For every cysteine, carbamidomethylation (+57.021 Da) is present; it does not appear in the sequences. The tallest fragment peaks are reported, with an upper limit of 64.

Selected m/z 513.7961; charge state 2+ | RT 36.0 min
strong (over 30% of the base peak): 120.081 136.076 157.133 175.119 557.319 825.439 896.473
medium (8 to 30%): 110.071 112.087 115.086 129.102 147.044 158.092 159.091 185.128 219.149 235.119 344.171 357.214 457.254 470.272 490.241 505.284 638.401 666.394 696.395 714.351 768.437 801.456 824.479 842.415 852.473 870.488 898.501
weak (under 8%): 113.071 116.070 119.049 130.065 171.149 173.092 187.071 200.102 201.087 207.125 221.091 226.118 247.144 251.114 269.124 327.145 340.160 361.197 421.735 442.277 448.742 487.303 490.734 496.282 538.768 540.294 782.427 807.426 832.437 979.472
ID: LAERPVWR [99%]
Chemical formula: C47H75N15O11
Precursor error: +0.6 ppm
Intensity explained: 58%
Cleavages seen: 6 of 7
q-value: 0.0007
Precursor neutral mass: 1025.578 Da
Residues whose order the peaks leave open: P5-V6
Ions assigned: {"y1": 175.119, "y2": 361.197, "y4": 557.319, "y5(2+)": 357.214, "y6(2+)": 421.735, "y7(2+)": 457.254, "b2": 185.128, "b4": 470.272, "b6": 666.394, "b7": 852.473, "y1-17": 158.092, "y2-17": 344.171, "y4-17": 540.294, "y5-17": 696.395, "y6-17": 825.439, "y7-17": 896.473, "y7-17(2+)": 448.742, "a2": 157.133, "a4": 442.277, "a6": 638.401, "a7": 824.479, "parent-17(2+)": 505.284, "internal-AE-28": 173.092, "internal-AE": 201.087, "Imm-R-17": 112.087, "Imm-W": 159.091}

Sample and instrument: In terms of species, the sample is from Cupriavidus metallidurans CH34. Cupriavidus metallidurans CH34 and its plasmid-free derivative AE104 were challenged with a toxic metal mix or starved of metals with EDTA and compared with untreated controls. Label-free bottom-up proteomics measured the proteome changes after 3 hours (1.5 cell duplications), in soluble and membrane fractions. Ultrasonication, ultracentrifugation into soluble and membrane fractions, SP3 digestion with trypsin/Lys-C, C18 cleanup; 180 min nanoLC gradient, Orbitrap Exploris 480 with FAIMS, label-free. Digested with trypsin. Recorded with HCD fragmentation (instrument: Orbitrap Exploris 480).